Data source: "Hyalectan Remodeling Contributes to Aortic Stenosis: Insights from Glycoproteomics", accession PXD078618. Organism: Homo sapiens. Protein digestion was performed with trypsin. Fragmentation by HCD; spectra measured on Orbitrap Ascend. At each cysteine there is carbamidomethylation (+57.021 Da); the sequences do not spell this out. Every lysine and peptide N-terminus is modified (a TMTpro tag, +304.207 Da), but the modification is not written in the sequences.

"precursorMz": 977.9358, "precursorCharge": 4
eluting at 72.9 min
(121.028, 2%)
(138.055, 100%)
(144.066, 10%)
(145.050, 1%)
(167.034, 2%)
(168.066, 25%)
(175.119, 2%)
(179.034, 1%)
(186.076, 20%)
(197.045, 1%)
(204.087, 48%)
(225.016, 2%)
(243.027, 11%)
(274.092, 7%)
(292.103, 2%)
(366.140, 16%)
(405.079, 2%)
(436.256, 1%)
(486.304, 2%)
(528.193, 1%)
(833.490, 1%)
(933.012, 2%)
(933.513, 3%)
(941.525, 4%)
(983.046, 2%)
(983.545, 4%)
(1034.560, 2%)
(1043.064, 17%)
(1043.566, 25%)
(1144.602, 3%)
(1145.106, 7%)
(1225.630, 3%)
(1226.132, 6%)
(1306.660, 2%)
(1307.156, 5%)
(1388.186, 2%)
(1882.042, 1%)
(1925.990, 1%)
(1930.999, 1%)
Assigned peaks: ox HexNAc fragment (138.055) | ox HexNAc fragment (144.066) | ox HexNAc-2H2O (168.066) | y1 (175.119) | ox HexNAc-H2O (186.076) | ox HexNAc (204.087) | ox HexHexNAc (366.140) | b1 (436.256) | y4 (486.304) | ox Hex2HexNAc (528.193) | y7 (833.490) | Y0^2+ (941.525) | Y1^2+ (1043.064) | Y1^2+ isotope (1043.566) | Y2^2+ (1144.602) | Y2^2+ isotope (1145.106) | Y3^2+ (1225.630) | Y3^2+ isotope (1226.132) | Y4^2+ (1306.660) | Y4^2+ isotope (1307.156) | Y0 (1882.042)
Top candidate: MIENGSLSFLPTLR carrying about 2027 Da of N-glycan of unsettled composition
Assignment confidence: high
Also possible: none
Measured neutral mass: 3907.714 Da